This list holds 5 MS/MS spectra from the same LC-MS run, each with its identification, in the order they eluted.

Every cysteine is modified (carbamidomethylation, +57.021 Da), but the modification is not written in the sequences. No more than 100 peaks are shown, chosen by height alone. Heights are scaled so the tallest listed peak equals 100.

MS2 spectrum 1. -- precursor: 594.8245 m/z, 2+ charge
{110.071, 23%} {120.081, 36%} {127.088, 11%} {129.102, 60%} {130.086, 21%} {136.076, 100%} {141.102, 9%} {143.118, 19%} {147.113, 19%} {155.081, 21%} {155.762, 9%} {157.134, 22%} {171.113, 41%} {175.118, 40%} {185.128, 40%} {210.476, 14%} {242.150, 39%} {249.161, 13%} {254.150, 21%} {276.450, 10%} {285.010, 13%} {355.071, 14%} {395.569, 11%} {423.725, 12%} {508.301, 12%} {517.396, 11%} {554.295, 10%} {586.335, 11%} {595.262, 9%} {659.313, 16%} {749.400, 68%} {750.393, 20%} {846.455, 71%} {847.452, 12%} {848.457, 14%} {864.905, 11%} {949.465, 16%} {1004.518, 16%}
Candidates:
  LASAPTVCTLR (confidence 90%)
Calculated monoisotopic mass: 1187.6332 Da
Explained intensity: 33%
Cleavages seen: 4 of 10
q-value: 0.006
What each peak is: y1 (175.118) | y6 (749.400) | y7 (846.455) | y7 2+ (423.725) | y9 (1004.518) | b2 (185.128) | b3-H2O (254.150) | a2 (157.134) | y7 isotope (847.452)

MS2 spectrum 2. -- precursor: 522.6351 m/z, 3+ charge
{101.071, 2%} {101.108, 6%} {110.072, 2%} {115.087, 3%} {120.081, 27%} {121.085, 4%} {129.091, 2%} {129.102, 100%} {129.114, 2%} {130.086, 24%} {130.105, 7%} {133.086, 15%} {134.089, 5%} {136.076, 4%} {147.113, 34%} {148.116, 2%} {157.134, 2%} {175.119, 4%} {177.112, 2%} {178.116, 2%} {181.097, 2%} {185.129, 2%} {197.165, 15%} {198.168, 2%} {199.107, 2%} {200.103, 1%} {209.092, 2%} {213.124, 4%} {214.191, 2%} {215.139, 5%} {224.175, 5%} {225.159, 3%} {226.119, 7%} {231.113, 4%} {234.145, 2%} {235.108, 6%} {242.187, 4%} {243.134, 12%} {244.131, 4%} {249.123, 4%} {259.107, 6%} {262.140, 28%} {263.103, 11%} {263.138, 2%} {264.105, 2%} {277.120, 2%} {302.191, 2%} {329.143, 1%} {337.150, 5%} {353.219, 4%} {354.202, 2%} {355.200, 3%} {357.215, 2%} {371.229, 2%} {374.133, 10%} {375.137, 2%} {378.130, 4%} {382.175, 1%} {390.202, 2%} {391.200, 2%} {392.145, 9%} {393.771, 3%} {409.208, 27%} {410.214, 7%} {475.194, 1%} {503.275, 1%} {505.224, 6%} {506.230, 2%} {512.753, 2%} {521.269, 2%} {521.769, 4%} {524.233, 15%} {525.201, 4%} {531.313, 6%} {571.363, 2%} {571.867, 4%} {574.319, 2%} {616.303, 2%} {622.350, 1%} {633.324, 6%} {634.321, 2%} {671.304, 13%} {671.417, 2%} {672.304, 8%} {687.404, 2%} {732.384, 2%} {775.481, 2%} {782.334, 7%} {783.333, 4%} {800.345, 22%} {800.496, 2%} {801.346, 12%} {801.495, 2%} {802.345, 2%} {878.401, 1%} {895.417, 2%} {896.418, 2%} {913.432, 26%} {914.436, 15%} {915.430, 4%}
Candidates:
  APGVTPVIVSNPTVSK (confidence 90%)
Calculated monoisotopic mass: 1564.8825 Da
Explained intensity: 29%
Cleavages seen: 6 of 15
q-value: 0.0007
What each peak is: y1 (147.113) | y2 (234.145) | y5 (531.313) | y7 (732.384) | b3 (226.119) | b7 (622.350) | y1-H2O (129.102) | y1-NH3 (130.086) | imm(K) (101.108) | y1-H2O isotope (130.105) | y1 isotope (148.116)
Probable co-eluting peptide: KLEFDFDK, 2+, precursor 521.27. Ions: b2 (242.187) | y2 (262.140) | b3 (371.229) | y3 (409.208) | y4 (524.233) | b5 (633.324) | y5 (671.304) | y6 (800.345) | b7 (895.417) | y7 (913.432)

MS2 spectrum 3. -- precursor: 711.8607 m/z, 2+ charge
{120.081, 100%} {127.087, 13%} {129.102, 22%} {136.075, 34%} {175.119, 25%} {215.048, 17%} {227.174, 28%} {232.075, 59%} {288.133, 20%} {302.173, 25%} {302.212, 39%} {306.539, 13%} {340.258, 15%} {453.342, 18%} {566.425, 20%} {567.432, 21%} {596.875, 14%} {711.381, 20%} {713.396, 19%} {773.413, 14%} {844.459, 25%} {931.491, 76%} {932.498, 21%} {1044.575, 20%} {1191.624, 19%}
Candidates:
  ACFLSAASVAAQAR (confidence 90%)
Calculated monoisotopic mass: 1421.7085 Da
Explained intensity: 49%
Cleavages seen: 6 of 13
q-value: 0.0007
What each peak is: y1 (175.119) | y8 (773.413) | y9 (844.459) | y10 (931.491) | y11 (1044.575) | b2 (232.075) | imm(F) (120.081) | y10 isotope (932.498)

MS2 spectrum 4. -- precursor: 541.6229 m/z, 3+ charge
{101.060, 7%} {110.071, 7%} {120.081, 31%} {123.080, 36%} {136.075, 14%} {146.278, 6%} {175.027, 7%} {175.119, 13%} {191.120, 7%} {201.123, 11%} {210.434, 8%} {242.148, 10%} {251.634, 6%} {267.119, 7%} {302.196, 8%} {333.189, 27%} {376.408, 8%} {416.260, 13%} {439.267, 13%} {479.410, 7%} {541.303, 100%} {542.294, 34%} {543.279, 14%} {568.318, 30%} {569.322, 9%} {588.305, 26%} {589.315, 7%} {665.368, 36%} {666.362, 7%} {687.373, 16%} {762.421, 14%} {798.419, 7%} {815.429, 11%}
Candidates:
  FAVSLDDLPPPQAPR (confidence 90%)
Calculated monoisotopic mass: 1621.8464 Da
Explained intensity: 30%
Cleavages seen: 4 of 14
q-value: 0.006
What each peak is: y1 (175.119) | y5 (568.318) | y6 (665.368) | y6 2+ (333.189) | y7 (762.421) | a2 (191.120) | imm(F) (120.081) | y5 isotope (569.322)

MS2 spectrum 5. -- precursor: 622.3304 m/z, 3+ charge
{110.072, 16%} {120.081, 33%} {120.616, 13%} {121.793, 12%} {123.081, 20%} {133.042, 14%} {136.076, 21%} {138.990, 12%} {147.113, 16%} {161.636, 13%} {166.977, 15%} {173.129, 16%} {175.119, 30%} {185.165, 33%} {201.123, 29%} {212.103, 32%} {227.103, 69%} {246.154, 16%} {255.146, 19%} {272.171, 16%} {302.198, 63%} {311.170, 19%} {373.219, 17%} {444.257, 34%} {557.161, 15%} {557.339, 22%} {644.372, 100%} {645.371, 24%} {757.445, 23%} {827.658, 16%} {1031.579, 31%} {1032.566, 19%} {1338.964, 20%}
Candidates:
  TNPNVGLDPEALSLATPR (confidence 90%)
Calculated monoisotopic mass: 1863.9690 Da
Explained intensity: 33%
Cleavages seen: 6 of 17
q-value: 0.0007
What each peak is: y1 (175.119) | y2 (272.171) | y3 (373.219) | y4 (444.257) | y5 (557.339) | y6 (644.372) | y2-NH3 (255.146) | internal-PNV (311.170) | y6 isotope (645.371)

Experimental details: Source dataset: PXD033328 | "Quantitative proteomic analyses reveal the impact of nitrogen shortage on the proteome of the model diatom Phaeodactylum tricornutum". Sampled organism(s): Phaeodactylum tricornutum. 20 µg protein stacked in NuPAGE gel, in-gel trypsin digestion, tip-based strong cation exchange into 4 fractions, C18 desalting; nanoLC (Reprosil C18, 140 min gradient) on Q Exactive HF, data-dependent MS/MS. The sample: strain: Pt1 CCMP2561; material: cells; time: 7 days. The proteins underwent trypsin digestion. Acquired on Q Exactive HF with HCD.